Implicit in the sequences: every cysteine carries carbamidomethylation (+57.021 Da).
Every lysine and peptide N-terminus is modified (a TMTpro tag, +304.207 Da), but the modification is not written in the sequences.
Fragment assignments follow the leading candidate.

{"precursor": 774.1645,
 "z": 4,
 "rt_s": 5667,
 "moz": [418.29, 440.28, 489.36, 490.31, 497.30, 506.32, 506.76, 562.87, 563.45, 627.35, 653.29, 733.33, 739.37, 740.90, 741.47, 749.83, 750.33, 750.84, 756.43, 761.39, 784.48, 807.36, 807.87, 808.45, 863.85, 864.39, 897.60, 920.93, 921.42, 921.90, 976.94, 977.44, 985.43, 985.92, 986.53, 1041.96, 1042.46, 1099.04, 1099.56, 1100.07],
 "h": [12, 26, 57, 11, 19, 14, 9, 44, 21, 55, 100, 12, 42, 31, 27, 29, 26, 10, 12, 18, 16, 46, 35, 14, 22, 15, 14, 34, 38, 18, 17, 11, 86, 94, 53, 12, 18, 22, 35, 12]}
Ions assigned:
749.83: y13^2+
807.36: y14^2+ +D
863.85: y15^2+ +L
921.42: y16^2+ +N
985.92: y17^2+ +E
1042.46: y18^2+ +I
1099.04: y19^2+ +N
733.33: y19^3+
418.29: b1 +I
489.36: b2 +A
784.48: b5 +PPT
897.60: b6 +I
Rank 1: IAPPTINIENLDPEVDADIIRDEAR (high, 90%)
Error: -0.8 ppm; Bonds covered: 10 of 24; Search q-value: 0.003; Source protein: 3-oxoacyl-[acyl-carrier-protein] synthase 2 (KY5_2468, A0A291Q7I7); Protein positions: 368-392; Order not shown by the fragments: P3-T5, P13-R25

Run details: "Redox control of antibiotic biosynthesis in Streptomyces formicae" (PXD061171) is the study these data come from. Source organism: Streptomyces formicae. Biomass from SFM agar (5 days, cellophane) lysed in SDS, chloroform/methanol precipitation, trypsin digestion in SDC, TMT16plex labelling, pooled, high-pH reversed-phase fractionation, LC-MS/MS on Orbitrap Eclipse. Conditions of this sample: material: whole-cell biomass; medium: SFM agar; time: 5 days growth. Digested with trypsin. Spectra were recorded on Orbitrap Eclipse using CID fragmentation. Expect fragment mass errors of up to 0.5 m/z.